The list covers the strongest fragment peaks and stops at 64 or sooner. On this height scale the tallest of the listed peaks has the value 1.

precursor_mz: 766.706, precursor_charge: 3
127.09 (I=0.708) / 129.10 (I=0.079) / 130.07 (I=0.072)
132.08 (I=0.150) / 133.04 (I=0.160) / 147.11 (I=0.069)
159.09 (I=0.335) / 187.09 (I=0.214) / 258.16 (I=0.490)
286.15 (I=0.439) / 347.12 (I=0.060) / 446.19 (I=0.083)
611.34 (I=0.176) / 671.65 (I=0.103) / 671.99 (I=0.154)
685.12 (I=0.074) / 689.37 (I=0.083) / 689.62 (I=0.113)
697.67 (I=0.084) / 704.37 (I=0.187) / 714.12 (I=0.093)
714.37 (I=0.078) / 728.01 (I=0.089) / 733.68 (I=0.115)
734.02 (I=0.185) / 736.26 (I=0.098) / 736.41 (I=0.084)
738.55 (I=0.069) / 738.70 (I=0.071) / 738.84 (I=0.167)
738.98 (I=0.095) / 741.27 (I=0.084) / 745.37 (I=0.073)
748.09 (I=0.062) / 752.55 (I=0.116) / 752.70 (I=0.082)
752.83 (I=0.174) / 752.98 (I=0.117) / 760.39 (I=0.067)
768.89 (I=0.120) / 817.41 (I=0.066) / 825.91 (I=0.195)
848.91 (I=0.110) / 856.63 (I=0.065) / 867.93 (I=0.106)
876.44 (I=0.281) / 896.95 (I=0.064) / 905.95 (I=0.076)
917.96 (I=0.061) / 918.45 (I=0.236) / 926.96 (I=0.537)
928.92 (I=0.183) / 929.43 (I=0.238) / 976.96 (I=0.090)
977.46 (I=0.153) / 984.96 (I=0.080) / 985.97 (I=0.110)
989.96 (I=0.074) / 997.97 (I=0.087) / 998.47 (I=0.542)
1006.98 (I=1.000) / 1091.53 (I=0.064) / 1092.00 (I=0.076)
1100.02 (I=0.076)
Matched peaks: 611.34 y9(2+), 704.37 y11(2+) +GE, 768.89 y12(2+) +E, 825.91 y13(2+) +N, 876.44 y14(2+) +T, 926.96 y15(2+) +T, 1006.98 y16(2+) +C[+57.0215], 671.65 y16(3+), 1100.02 y17(2+) +W, 733.68 y17(3+), 286.15 b2 +VW, 446.19 b3 +C[+57.0215], 817.41 y13-NH3(2+), 917.96 y15-H2O(2+), 918.45 y15-NH3(2+), 997.97 y16-H2O(2+), 998.47 y16-NH3(2+), 258.16 a2, 347.12 int. WC[+57.0215], 133.04 imm. C(cam), 159.09 imm. W, 671.99 y16(3+) M+1, 734.02 y17(3+) M+1
Best match: VWC[+57.0215]TTNEGEPMRIVYRMR
Reliability: 0.90
Lower-ranked matches: none
Elemental formula: C98H156N30O28S3; Monoisotopic mass: 2297.0867 Da; Matched intensity: 54%; Bond coverage: 8 of 17; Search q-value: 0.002; Residues whose order the peaks leave open: G8-E9, P10-R18

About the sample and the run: Proteolysis: trypsin. Measured on Orbitrap Exploris 480 (HCD).